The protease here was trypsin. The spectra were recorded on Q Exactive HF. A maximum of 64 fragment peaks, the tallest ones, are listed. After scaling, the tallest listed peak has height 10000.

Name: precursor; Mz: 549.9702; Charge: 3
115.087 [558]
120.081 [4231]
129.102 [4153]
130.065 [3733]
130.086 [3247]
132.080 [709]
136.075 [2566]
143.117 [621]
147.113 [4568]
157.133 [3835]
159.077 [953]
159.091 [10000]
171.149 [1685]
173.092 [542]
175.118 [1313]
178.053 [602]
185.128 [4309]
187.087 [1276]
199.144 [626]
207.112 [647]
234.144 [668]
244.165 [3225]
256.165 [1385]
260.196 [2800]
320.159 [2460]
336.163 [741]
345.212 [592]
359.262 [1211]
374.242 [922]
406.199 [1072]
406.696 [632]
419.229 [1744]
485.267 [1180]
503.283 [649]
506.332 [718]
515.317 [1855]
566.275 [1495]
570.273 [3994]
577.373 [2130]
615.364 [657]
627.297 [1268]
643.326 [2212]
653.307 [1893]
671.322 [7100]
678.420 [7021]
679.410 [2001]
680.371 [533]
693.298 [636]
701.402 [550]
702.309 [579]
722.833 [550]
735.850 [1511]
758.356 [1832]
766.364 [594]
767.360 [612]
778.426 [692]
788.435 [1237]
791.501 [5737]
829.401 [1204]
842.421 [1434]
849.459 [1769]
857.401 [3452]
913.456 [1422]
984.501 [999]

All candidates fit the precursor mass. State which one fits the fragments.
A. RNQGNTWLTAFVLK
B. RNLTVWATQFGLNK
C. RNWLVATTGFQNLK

RNQGNTWLTAFVLK, candidate A. Matched b and y ions: 11 for A, 2 for B and 3 for C.

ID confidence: firm
Peak annotations: 147.113 -> y1 +K, 260.196 -> y2 +L, 359.262 -> y3 +V, 506.332 -> y4 +F, 577.373 -> y5 +A, 678.420 -> y6 +T, 791.501 -> y7 +L, 570.273 -> b5, 671.322 -> b6 +T, 336.163 -> b6^2, 857.401 -> b7 +W, 129.102 -> y1-H2O, 130.086 -> y1-NH3, 680.371 -> y12-H2O^2, 653.307 -> b6-H2O, 643.326 -> a6, 829.401 -> a7, 173.092 -> int TA, 320.159 -> int TAF, 419.229 -> int TAFV, 120.081 -> imm(F), 159.091 -> imm(W)